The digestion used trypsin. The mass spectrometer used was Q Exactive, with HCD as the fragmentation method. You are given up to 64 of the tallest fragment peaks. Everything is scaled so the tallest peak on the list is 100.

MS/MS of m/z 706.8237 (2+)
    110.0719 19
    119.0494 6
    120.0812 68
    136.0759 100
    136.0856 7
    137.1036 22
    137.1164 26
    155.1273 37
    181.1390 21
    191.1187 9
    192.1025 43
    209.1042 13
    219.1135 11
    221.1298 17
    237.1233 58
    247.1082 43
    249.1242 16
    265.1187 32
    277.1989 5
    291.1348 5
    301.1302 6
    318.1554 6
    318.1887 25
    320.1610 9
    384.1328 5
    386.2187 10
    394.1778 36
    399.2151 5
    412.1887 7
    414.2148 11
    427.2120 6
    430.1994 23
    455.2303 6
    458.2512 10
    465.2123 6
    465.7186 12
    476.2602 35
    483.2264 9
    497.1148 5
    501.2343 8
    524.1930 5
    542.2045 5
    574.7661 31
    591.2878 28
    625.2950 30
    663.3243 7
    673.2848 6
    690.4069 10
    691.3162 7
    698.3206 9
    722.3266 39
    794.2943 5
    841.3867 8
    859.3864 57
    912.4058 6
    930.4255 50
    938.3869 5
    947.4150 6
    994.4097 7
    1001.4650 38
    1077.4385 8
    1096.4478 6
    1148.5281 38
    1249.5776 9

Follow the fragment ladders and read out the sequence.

The 2+ precursor ion, m/z 706.8237, has neutral mass 1411.633 Da.

y-ion series, C-terminus onward, starting at 19.018 (water plus a proton):
y1 155.1273: +136.1095 = K(+8.01)
y2 318.1887: +163.0614 = Y
y4 476.2602: +158.0715 = tentatively A + S, or G + T, order unknown
y5 591.2878: +115.0276 = D
y6 722.3266: +131.0388 = M
y7 859.3864: +137.0598 = H
y8 930.4255: +71.0391 = A
y9 1001.4650: +71.0395 = A
y10 1148.5281: +147.0631 = F
y11 1249.5776: +101.0495 = T
How far from the last y ion to MH+? 163.06 = Y

The b ions, taken from the N-terminus, build up from a proton (1.007):
b2 265.1187: +264.1114 = tentatively T + Y, order unknown
b3 412.1887: +147.0700 = F
b4 483.2264: +71.0377 = A
b6 691.3162: +208.0898 = tentatively A + H, order unknown
b(n) 994.4097: +303.0935 = a stretch that the mass alone does not identify
The gap from the last b ion to the whole peptide (MH+, less water) is 400.22, which corresponds to a stretch that the mass alone does not identify

From b 994.4097, y 476.2602 and the neutral mass: 57.02 = G
From b 994.4097, y 318.1887 and the neutral mass: 101.05 = T

YTFAAHMDGTYK(+8) matches; calculated mass 1411.632 Da.

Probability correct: 0.99
What each peak is: immonium H (110.0719), immonium F (120.0812), immonium Y (136.0759), y1-H2O (137.1164), y1 (155.1273), int. FA-CO (191.1187), int. AH (209.1042), int. FA (219.1135), int. TF-CO (221.1298), a2 (237.1233), b2-H2O (247.1082), int. TF (249.1242), b2 (265.1187), y2 (318.1887), int. TFA (320.1610), int. HMD (384.1328), b3-H2O (394.1778), b3 (412.1887), int. FAAH (427.2120), y7²⁺ (430.1994), a4 (455.2303), y4-H2O (458.2512), b4-H2O (465.2123), y8²⁺ (465.7186), y4 (476.2602), b4 (483.2264), y9²⁺ (501.2343), y10²⁺ (574.7661), y5 (591.2878), y11²⁺ (625.2950), a6 (663.3243), b6 (691.3162), y6 (722.3266), y7-H2O (841.3867), y7 (859.3864), y8-H2O (912.4058), y8 (930.4255), b9 (994.4097), y9 (1001.4650), b10-H2O (1077.4385), y10 (1148.5281), y11 (1249.5776)